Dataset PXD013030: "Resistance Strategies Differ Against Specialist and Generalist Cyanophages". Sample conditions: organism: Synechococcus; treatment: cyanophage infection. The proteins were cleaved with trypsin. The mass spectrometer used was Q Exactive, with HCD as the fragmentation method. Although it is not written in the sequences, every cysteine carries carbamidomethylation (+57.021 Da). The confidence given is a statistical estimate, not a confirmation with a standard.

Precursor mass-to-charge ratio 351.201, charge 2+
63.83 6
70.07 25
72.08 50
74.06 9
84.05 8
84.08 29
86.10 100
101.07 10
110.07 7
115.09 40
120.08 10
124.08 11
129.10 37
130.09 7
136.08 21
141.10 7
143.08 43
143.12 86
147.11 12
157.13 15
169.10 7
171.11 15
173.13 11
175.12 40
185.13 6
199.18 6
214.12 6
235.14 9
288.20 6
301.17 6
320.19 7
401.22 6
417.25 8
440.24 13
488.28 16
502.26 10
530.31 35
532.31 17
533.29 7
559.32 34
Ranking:
- AAAALER, 90%
PTMs: none; Calculated mass: 700.3868 Da; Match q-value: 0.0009; Observed mass: 700.387 Da
Explained peaks: L/I immonium 86.10; b2 143.08; a2 115.09; y1 175.12; y5 559.32; y4 488.28; y3 417.25; E-18 immonium 84.05; b3 214.12